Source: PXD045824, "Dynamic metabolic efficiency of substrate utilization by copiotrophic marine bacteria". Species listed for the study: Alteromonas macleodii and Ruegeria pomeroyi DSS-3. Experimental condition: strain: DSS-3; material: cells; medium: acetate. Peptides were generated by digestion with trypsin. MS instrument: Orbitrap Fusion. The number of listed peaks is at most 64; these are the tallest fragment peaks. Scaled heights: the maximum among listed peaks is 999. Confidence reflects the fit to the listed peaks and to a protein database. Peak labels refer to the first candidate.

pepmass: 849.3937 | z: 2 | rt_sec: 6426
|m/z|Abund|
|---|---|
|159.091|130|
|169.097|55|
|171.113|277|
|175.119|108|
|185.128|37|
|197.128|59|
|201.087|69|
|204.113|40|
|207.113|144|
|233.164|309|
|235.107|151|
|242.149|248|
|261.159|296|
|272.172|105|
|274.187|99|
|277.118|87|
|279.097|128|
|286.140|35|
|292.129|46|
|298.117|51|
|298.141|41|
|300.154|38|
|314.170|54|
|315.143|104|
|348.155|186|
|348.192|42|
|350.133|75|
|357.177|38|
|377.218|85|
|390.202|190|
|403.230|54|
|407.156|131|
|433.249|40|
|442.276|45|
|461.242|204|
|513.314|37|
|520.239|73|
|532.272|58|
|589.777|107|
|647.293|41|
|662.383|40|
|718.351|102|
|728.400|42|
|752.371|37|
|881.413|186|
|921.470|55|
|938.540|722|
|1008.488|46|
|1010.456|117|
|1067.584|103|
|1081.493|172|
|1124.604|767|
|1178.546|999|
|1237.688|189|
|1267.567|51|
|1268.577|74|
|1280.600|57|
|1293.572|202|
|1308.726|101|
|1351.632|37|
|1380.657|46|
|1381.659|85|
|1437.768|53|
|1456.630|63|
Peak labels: 159.09 is imm(W), 171.11 is b2, 175.12 is y1, 242.15 is b3, 274.19 is y2, 292.13 is internal GAY, 298.14 is internal PAE, 350.13 is internal AYD, 403.23 is y3, 407.16 is internal GAYD, 520.24 is b5, 532.27 is y4, 589.78 is y9²⁺, 647.29 is y10²⁺, 718.35 is y5, 881.41 is y6, 1010.46 is y7, 1081.49 is y8, 1178.55 is y9, 1293.57 is y10, 1456.63 is y11
Sequence: IGAYDPAEYWEEVR - confident
Monoisotopic mass: 1696.7733 Da
Precursor error: -0.3 ppm
Intensity explained: 39%
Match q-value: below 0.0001
Protein match: 2''-deoxycytidine 5''-triphosphate deaminase-like protein (SPO2498, Q5LQJ2)
Position in protein: 222-235
Taxon: Ruegeria pomeroyi
Neutral mass: 1696.773 Da
Probably mixed in: LFEAIGEPLNTAGLPR/2 at m/z 849.46, with 261.16 is b2, 272.17 is y2, 390.20 is b3, 442.28 is y4, 461.24 is b4, 513.31 is y5, 728.40 is y7, 938.54 is y9, 1067.58 is y10, 1124.60 is y11, 1237.69 is y12, 1308.73 is y13, 1437.77 is y14